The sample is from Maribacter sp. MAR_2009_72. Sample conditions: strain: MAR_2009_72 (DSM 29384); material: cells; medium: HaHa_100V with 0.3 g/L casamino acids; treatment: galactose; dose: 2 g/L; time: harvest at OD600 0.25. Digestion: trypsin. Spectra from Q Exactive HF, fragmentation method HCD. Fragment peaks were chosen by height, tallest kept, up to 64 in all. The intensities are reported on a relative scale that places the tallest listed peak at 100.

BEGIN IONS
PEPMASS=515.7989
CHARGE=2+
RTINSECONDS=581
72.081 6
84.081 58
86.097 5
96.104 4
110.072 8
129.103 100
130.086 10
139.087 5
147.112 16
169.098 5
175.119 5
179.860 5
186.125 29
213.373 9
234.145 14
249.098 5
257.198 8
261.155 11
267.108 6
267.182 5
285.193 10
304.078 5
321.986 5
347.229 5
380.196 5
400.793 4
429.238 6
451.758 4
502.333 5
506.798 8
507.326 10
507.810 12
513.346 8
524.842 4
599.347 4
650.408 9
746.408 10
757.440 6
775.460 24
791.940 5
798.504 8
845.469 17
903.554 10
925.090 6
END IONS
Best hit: GKVEDLKNK
Match probability: 0.99
Mods: none; Intensity explained: 59%; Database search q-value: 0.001; Source protein: Glutamine--fructose-6-phosphate aminotransferase [isomerizing] (glmS, A0A1H4KDN1); Position in protein: 49-57; Observed mass: 1029.583 Da
Annotated peaks: imm V (72.081), imm K-NH3 (84.081), imm L/I (86.097), y1-H2O (129.103), y1-NH3 (130.086), y1 (147.112), b2-NH3 (169.098), b2 (186.125), a3 (257.198), y2 (261.155), b3-H2O (267.182), b3 (285.193), y4 (502.333), y5-H2O (599.347), y6 (746.408), y7 (845.469)